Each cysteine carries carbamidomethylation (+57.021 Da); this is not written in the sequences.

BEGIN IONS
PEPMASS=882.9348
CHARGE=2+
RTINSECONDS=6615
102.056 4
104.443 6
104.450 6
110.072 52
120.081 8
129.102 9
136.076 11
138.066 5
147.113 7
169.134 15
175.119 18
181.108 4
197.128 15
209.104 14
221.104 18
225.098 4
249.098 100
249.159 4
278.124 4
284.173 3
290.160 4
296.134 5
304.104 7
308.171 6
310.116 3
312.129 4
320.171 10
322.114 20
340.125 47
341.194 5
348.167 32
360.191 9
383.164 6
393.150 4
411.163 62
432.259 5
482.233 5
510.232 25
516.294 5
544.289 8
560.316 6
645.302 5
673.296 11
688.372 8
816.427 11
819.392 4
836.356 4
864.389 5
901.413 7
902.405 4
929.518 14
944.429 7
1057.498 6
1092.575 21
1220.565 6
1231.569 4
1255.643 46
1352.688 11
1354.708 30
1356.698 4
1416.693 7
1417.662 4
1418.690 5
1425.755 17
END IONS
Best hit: DSHAVYYLQQQGVTR - 99%
Elemental formula: C77H117N23O25
Calculated monoisotopic mass: 1763.8591 Da
Cleavages seen: 10 of 14
Organism: Bordetella bronchiseptica
Order not shown by the fragments: D1-H3, G12-T14
Annotated peaks: 110.072 imm H | 136.076 imm Y | 175.119 y1 | 181.108 internal HA-CO | 209.104 internal HA | 225.098 internal SH | 278.124 internal SHA-H2O | 296.134 internal SHA | 308.171 internal HAV | 312.129 a3 | 322.114 b3-H2O | 340.125 b3 | 393.150 b4-H2O | 411.163 b4 | 432.259 y4 | 482.233 a5 | 510.232 b5 | 560.316 y5 | 645.302 a6 | 673.296 b6 | 688.372 y6 | 816.427 y7 | 836.356 b7 | 929.518 y8 | 1092.575 y9 | 1255.643 y10 | 1354.708 y11 | 1425.755 y12

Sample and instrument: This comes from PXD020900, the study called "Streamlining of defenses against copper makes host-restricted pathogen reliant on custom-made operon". The sample originates from Bordetella bronchiseptica. The sample: material: cells; medium: Stainer-Scholte medium. Proteolysis was carried out with trypsin. Acquired on Q Exactive.